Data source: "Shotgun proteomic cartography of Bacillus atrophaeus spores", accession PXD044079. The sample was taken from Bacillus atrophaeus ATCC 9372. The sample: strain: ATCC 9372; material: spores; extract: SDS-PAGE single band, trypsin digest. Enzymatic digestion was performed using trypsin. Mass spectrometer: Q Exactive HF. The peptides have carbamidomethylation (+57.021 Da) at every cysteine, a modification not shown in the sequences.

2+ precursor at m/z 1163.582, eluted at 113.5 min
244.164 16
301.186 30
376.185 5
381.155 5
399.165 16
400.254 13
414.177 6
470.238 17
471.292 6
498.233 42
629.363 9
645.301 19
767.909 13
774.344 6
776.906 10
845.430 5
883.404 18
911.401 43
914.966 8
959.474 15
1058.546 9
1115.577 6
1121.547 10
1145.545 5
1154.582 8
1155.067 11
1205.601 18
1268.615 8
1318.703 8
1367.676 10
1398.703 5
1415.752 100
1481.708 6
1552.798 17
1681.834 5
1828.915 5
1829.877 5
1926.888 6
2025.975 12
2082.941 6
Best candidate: (-17.03)-QTWVFEHPIFVNSEGTAVGPK [secure]
Chemical formula: C109H156N26O31
Calculated monoisotopic mass: 2325.1430 Da
Intensity explained: 96%
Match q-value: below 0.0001
Source protein: Stage V sporulation protein AD (BATR1942_09985, A0ABM5LYG5)
Protein positions: 7-27
Precursor neutral mass: 2325.149 Da
Stretches of unproven order: Q1-W3, S13-E14, G15-T16, P20-K21
Peak identities:
244.164 16 y2
301.186 30 y3
376.185 5 int(VFE)
381.155 5 b3-H2O
399.165 16 b3
400.254 13 y4
414.177 6 int(FEH)
470.238 17 a4
471.292 6 y5
498.233 42 b4
629.363 9 y7
645.301 19 b5
767.909 13 y15-H2O 2+
774.344 6 b6
776.906 10 y15 2+
845.430 5 y9
883.404 18 a7
911.401 43 b7
914.966 8 y17 2+
959.474 15 y10
1058.546 9 y11
1115.577 6 unknown
1121.547 10 b9
1145.545 5 unknown
1154.582 8 precursor-H2O 2+
1155.067 11 precursor-NH3 2+
1205.601 18 y12
1268.615 8 b10
1318.703 8 y13
1367.676 10 b11
1398.703 5 y14-NH3
1415.752 100 y14
1481.708 6 b12
1552.798 17 y15
1681.834 5 y16
1828.915 5 y17
1829.877 5 unknown
1926.888 6 b17
2025.975 12 b18
2082.941 6 unknown